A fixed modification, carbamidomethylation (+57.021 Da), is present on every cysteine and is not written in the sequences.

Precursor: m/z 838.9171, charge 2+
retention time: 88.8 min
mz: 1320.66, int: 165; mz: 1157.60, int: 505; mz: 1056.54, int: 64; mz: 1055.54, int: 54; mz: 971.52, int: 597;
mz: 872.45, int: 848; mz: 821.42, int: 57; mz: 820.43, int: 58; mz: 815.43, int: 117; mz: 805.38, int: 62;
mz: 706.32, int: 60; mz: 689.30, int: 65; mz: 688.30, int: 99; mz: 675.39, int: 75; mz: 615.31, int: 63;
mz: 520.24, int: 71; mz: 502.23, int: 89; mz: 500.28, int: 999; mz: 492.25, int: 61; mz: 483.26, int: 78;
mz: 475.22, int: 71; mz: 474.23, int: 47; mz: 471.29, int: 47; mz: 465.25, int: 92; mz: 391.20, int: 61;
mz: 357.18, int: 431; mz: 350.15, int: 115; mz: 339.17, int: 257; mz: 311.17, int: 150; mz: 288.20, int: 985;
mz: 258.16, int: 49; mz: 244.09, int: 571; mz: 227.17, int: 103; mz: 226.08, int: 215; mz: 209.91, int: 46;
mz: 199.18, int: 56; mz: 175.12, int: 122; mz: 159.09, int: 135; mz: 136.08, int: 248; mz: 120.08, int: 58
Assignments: 136.08: imm Y, 159.09: imm W, 175.12: y1, 226.08: b2-H2O, 244.09: b2, 288.20: y2, 339.17: b3-H2O, 350.15: YW internal, 357.18: b3, 391.20: NLY internal, 483.26: y4-NH3, 492.25: a4, 500.28: y4, 502.23: b4-H2O, 520.24: b4, 615.31: y5, 688.30: b5-H2O, 689.30: b5-NH3, 706.32: b5, 805.38: b6, 815.43: y7, 872.45: y8, 971.52: y9, 1157.60: y10, 1320.66: y11
Candidates, best first:
- ENLYWVGSLDPDLR - 0.99
Mods: none; Molecular formula: C76H113N19O24; Calculated monoisotopic mass: 1675.8206 Da; Precursor mass error: -0.6 ppm; Explained intensity: 87%; Bond coverage: 10 of 13; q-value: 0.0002; Protein's organism: Clostridioides difficile

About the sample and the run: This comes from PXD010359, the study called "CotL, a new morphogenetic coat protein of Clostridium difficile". organism=Clostridioides difficile 630. Digestion was done with trypsin. Mass spectrometer Q Exactive HF, fragmentation HCD.